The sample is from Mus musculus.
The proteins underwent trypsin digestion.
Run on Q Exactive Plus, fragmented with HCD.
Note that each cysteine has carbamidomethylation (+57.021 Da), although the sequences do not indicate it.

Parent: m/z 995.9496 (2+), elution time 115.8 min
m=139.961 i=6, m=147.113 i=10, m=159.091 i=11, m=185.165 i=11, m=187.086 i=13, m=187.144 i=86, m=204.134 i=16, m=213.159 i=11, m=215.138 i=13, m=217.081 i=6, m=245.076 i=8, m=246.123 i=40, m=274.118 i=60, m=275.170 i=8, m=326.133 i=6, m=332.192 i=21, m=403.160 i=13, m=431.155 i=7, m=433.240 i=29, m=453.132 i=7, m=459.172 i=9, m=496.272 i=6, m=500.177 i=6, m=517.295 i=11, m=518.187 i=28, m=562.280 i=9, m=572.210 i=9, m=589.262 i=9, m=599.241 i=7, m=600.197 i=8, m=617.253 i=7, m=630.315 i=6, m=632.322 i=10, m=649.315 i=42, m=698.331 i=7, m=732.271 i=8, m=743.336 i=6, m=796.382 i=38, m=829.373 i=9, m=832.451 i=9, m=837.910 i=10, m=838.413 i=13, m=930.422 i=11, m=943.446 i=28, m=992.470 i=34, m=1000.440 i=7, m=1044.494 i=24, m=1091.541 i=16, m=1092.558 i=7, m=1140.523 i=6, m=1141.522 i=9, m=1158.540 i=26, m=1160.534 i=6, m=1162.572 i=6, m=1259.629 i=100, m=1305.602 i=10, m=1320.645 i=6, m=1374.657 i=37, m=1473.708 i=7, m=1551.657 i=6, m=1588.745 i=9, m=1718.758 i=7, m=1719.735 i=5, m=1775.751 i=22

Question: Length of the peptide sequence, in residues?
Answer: 17 residues.

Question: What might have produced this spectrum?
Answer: SWEDVDPAVCSLDEQLK, probability 0.90

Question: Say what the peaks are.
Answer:
147.113: y1
159.091: immonium W
217.081: internal ED-CO
245.076: internal ED
246.123: a2
274.118: b2
403.160: b3
431.155: internal WED
459.172: internal EDVD
500.177: b4-H2O
517.295: y4
518.187: b4
589.262: a5
599.241: b5-H2O
617.253: b5
630.315: y11++
632.322: y5
732.271: b6
832.451: y7
992.470: y8
1091.541: y9
1162.572: y10
1259.629: y11
1374.657: y12
1473.708: y13
1588.745: y14